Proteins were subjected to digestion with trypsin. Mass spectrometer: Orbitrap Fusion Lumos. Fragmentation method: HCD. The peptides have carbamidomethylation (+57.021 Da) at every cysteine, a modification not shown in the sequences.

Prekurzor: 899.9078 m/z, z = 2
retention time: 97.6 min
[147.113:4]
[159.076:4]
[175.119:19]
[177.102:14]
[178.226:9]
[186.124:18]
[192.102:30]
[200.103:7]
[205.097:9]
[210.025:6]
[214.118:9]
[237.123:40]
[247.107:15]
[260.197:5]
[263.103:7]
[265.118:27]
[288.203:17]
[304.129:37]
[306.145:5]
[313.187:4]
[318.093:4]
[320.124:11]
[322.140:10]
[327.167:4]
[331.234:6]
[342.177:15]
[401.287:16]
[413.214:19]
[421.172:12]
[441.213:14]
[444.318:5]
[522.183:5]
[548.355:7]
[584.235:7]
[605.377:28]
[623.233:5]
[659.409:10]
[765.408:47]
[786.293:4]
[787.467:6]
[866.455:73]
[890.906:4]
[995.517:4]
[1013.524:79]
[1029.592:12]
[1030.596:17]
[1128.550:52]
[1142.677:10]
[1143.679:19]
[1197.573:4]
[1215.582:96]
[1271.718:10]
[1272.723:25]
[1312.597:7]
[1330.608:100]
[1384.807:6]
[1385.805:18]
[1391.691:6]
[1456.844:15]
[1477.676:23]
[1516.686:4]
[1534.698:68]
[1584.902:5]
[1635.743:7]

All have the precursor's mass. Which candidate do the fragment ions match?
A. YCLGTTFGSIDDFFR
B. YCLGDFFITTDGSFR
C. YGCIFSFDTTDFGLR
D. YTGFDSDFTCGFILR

(D)
Matched b and y ions: 2 for A, 2 for B, 3 for C and 18 for D.

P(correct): 0.99
Interpreted peaks: y1 175.119, y2 288.203, y3 401.287, y4 548.355, y5 605.377, y6 765.408, y7 866.455, y8 1013.524, y9 1128.550, y10 1215.582, y11 1330.608, y12 1477.676, y13 1534.698, y14 1635.743, b2 265.118, b3 322.140, b5 584.235, b7 786.293, y8-H2O 995.517, y10-H2O 1197.573, y11-H2O 1312.597, y13-H2O 1516.686, b2-H2O 247.107, b3-H2O 304.129, a2 237.123, precursor-H2O²⁺ 890.906, int(TG) 159.076, int(GF-CO) 177.102, int(GF) 205.097, int(FD) 263.103, int(TGF) 306.145, int(DSD) 318.093, int(GFD) 320.124, int(TGFD) 421.172
Likely interfering peptide: NVQALEIELQSQLALK, 2+, precursor 899.01. Ions: y1 147.113, b2 214.118, y2 260.197, y3 331.234, b3 342.177, b4 413.214, y4 444.318, y6 659.409, y7 787.467, y9 1029.592, y10 1142.677, y11 1271.718, y12 1384.807